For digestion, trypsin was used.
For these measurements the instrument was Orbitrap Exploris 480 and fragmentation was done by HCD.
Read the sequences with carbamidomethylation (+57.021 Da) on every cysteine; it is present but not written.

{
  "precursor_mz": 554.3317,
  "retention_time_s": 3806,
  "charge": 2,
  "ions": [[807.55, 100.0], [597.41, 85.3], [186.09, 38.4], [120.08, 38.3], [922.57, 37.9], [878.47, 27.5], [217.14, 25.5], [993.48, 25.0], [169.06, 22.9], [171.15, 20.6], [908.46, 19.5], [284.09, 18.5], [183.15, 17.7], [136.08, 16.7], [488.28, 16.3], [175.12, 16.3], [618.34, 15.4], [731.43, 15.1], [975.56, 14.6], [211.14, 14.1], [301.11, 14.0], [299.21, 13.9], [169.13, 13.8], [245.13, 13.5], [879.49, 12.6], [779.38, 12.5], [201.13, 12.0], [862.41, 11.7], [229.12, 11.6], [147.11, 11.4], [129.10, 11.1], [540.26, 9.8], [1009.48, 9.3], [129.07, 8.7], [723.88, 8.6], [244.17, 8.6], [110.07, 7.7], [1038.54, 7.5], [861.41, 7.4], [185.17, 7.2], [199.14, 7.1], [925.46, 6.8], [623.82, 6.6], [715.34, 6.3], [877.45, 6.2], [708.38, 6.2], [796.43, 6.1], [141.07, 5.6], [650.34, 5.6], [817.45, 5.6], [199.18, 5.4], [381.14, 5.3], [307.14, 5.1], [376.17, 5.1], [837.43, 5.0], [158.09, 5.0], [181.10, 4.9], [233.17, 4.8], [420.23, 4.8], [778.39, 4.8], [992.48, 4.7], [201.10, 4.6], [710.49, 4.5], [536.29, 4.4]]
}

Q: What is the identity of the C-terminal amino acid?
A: Arginine, written R.

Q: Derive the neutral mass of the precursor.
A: Using (m/z − 1.00728) × 2, the mass is 1106.649 Da.

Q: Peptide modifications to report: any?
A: No, nothing to report.

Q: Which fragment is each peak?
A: 158.09 -> a2, 169.06 -> b2-NH3, 175.12 -> y1, 186.09 -> b2, 284.09 -> b3-NH3, 299.21 -> y5^2, 301.11 -> b3, 381.14 -> b4-NH3, 597.41 -> y5, 710.49 -> y6, 807.55 -> y7, 922.57 -> y8

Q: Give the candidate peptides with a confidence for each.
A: {"GQDPIPIVLR": 0.99}